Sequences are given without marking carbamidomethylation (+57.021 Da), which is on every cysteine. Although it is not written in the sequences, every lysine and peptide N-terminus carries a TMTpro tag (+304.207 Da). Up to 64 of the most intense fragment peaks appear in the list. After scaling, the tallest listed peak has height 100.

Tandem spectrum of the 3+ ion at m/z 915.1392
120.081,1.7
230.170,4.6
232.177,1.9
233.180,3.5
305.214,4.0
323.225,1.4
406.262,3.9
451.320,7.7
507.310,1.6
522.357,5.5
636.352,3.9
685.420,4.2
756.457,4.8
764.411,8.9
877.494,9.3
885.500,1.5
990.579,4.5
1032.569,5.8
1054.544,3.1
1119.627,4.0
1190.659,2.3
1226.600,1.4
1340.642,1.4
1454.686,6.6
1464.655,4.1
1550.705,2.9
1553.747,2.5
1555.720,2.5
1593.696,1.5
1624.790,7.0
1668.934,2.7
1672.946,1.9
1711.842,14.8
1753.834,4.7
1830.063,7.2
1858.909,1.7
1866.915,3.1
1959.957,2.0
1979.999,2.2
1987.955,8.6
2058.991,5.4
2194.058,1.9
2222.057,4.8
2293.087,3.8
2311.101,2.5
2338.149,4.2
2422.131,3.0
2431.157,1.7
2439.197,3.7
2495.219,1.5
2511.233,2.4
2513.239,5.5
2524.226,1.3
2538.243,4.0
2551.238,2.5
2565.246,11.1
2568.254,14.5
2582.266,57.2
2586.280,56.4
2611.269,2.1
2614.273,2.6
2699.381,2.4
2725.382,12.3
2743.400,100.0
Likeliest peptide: TTEQLIEAVNNGDFEAYAK + a sodium ion in place of a proton (+21.982 Da) (site open)
Probability correct: 90%
Neutral mass: 2742.396 Da
Fragment assignments: 120.081 [imm(F)], 305.214 [cleaved tag], 406.262 [b1], 451.320 [y1], 507.310 [b2], 522.357 [y2], 636.352 [b3], 685.420 [y3], 756.457 [y4], 764.411 [b4], 877.494 [b5], 885.500 [y5], 990.579 [b6], 1032.569 [y6], 1119.627 [b7], 1190.659 [b8], 1226.600 [y8], 1340.642 [y9], 1454.686 [y10], 1553.747 [y11], 1624.790 [y12], 1711.842 [b13], 1753.834 [y13], 1858.909 [b14], 1866.915 [y14], 1959.957 [a15], 1979.999 [y15], 1987.955 [b15], 2058.991 [b16], 2194.058 [a17], 2222.057 [b17], 2293.087 [b18], 2338.149 [y18], 2743.400 [precursor]

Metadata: The specimen is from Rattus norvegicus. Recorded for this sample: material: hippocampus; time: aged (70 weeks old at start); tmt mix: ethanol gavage and water gavage rats; fraction: 21. Protein digestion was performed with trypsin. The mass spectrometer was Q Exactive HF.